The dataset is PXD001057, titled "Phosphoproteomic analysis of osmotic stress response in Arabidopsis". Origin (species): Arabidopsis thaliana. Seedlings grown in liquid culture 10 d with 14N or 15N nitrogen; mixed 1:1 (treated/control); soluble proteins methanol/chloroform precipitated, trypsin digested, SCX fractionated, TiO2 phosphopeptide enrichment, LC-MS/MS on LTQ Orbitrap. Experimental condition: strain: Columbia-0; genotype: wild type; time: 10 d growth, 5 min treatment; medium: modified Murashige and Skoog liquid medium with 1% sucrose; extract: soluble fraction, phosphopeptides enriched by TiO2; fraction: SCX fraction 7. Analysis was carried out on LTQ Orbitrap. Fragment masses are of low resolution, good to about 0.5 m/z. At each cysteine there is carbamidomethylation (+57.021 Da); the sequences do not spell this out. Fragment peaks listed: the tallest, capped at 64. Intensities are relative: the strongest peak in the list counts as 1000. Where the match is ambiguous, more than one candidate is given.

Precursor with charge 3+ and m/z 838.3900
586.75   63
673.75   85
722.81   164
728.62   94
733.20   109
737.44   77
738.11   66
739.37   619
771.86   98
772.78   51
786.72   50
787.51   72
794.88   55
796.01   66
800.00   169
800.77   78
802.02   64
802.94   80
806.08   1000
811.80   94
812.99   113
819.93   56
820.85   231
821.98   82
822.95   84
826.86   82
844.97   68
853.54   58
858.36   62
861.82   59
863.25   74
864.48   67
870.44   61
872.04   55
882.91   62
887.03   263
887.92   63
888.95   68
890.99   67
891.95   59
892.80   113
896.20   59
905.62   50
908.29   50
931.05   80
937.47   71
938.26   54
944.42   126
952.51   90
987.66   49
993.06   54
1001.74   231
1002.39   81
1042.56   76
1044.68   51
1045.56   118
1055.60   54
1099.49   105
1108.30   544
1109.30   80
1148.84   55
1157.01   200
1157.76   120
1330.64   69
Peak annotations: y9 at 987.66 | y13(2+) at 673.75 | y14(2+) at 737.44 | y17(2+) at 887.03 | y19(2+) at 1001.74 | y22(2+) at 1157.01 | y22(3+) at 771.86 | y22-98(2+) at 1108.30 | y22-98(3+) at 739.37 | b17-98(2+) at 811.80 | b22-98(2+) at 1099.49 | y18(2+) or b19-98(2+) at 944.42 | precursor-98(3+) at 806.08
Proposed peptide: TVGS(ph)SNN(deam)ISVQSSPSHGYTPTIAK (prob. 0.55); or TVGS(ph)SN(deam)NISVQSSPSHGYTPTIAK (prob. 0.15); or TVGS(ph)SNNISVQ(deam)SSPSHGYTPTIAK (prob. 0.15); or TVGSS(ph)NNISVQ(deam)SSPSHGYTPTIAK (prob. 0.10)